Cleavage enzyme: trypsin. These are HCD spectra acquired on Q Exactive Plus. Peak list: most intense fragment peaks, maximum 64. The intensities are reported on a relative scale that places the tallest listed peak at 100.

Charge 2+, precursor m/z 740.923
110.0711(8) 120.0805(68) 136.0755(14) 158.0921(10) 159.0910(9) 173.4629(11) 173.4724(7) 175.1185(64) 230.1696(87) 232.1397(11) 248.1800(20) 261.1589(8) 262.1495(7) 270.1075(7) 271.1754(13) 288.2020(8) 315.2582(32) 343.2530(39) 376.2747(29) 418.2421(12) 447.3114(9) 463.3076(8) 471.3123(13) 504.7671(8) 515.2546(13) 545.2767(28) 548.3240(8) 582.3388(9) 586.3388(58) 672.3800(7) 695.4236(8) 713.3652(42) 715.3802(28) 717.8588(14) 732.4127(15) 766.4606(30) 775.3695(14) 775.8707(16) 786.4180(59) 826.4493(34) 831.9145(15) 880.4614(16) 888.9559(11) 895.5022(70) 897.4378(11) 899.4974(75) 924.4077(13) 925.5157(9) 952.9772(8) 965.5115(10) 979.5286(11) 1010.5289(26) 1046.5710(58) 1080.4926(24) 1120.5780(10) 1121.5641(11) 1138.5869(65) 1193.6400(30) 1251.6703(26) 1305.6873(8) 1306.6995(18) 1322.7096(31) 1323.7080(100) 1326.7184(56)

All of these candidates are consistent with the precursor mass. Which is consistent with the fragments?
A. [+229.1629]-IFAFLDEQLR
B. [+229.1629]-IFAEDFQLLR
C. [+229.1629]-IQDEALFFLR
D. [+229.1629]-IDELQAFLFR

Answer: C, [+229.1629]-IQDEALFFLR. Matched b and y ions: 6 for A, 6 for B, 16 for C and 7 for D.

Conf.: 99%
Fragment ions: immonium F = 120.0805; y1-NH3 = 158.0921; y1 = 175.1185; cleaved tag = 230.1696; internal-LF = 261.1589; y2-NH3 = 271.1754; y2 = 288.2020; a1 = 315.2582; b1 = 343.2530; y3-NH3 = 418.2421; b2 = 471.3123; y4 = 582.3388; b3 = 586.3388; y5 = 695.4236; b4 = 715.3802; parent-NH3^2 = 732.4127; y6 = 766.4606; b5 = 786.4180; y7 = 895.5022; b6 = 899.4974; y8 = 1010.5289; b7 = 1046.5710; y9-H2O = 1120.5780; y9-NH3 = 1121.5641; y9 = 1138.5869; b8 = 1193.6400